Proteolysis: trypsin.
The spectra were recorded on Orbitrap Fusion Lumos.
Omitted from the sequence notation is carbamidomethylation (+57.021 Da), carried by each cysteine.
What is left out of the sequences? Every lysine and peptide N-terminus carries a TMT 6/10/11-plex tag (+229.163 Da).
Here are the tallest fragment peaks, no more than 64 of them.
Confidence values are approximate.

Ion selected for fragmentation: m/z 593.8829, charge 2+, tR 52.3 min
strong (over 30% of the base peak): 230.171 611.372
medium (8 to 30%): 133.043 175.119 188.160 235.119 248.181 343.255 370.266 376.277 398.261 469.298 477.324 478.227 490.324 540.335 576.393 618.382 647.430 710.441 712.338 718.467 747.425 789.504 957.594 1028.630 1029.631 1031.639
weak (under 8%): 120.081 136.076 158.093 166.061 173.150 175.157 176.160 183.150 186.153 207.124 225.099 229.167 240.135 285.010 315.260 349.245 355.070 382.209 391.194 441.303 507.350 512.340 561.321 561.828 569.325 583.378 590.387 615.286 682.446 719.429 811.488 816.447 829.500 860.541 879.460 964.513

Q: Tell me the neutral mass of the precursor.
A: The calculation (m/z − 1.00728) × 2 returns 1185.751 Da.

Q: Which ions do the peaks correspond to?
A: 376.277 (y1 +K) | 477.324 (y2 +T) | 576.393 (y3 +V) | 647.430 (y4 +A) | 718.467 (y5 +A) | 789.504 (y6 +A) | 860.541 (y7 +A) | 398.261 (b2 +PA) | 469.298 (b3 +A) | 540.335 (b4 +A) | 611.372 (b5 +A) | 710.441 (b6 +V) | 811.488 (b7 +T) | 370.266 (a2) | 441.303 (a3) | 512.340 (a4) | 583.378 (a5) | 682.446 (a6) | 230.171 (cleaved tag)

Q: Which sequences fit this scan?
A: PAAAAVTK (99%)

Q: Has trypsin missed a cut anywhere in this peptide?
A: None were missed.

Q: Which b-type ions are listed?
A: b2, b3, b4, b5, b6 and b7.